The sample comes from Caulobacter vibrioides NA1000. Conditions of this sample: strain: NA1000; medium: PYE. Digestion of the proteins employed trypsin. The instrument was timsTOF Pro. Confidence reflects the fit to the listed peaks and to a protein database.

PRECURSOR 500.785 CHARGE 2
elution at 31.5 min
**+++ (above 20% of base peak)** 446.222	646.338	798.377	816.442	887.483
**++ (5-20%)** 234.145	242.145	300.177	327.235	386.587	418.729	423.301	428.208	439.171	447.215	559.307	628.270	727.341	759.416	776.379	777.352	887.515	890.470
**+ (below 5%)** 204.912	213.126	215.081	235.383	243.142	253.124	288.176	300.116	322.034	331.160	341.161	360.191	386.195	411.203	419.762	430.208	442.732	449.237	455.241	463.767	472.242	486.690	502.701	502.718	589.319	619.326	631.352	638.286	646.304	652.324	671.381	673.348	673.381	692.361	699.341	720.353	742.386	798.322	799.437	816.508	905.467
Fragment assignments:
y2 +SK: 234.145
y4 +PD: 446.222
y5 +L: 559.307
y6 +S: 646.338
y7 +I: 759.416
y8 +G: 816.442
y9 +A: 887.483
y3-H2O: 331.160
y4-H2O: 428.208
y7-NH3: 742.386
internal PDS: 300.116
Assignment: LAGISLPDSK
Match probability: 99%
Other candidates: none
PTMs: none; Elemental formula: C44H77N11O15; Theoretical neutral mass: 999.5601 Da; Matched intensity: 59%; Bonds covered: 7 of 9; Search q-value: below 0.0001; Organism: Caulobacter vibrioides; Observed mass: 999.555 Da; Residues the ladder does not order: P7-D8, S9-K10